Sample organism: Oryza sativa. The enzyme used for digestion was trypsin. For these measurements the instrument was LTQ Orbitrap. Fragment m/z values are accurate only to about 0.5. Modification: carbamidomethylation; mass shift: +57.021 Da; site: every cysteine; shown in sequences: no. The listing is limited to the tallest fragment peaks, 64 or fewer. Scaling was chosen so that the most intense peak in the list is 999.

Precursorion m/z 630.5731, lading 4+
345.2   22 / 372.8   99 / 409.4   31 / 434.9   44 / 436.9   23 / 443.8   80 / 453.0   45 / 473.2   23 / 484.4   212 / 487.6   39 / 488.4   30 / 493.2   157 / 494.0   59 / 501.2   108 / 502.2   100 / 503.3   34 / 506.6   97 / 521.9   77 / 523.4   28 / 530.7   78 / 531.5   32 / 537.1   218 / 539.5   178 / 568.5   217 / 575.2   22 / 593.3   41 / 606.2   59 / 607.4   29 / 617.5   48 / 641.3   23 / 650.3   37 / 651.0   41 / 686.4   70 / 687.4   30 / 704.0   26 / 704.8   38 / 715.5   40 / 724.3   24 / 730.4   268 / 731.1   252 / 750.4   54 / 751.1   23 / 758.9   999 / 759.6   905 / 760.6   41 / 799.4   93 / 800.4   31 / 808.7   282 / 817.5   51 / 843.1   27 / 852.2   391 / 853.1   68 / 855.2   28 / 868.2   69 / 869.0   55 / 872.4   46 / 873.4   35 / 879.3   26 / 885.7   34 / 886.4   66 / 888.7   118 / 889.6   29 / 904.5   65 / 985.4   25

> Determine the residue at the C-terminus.
Residue: arginine (R).

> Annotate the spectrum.
345.2 b3 | 372.8 y6++ | 493.2 y4-NH3 or b9-H2O++ | 501.2 y9++ | 506.6 y14+++ | 537.1 y10++ | 539.5 y15+++ | 568.5 y16+++ | 730.4 y13++ | 758.9 y14++ | 799.4 b7-H2O or y15-H2O++ | 808.7 y15++ | 817.5 b7 | 852.2 y16++ | 888.7 b17++ | 904.5 b8

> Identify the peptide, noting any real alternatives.
ESKPVYISVGCNLAGLSHPTFSR
Reliability: 0.99
Runners-up: none found

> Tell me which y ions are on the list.
y6, y9, y10, y13, y14, y15 and y16.

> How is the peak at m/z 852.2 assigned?
Peak at m/z 852.2, assigned y16++: the last 16 residues (SVGCNLAGLSHPTFSR), charge 2+.

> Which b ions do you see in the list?
b3, b7, b8 and b17.

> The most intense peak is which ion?
m/z 758.9: y14++, the last 14 residues (GCNLAGLSHPTFSR), charge 2+.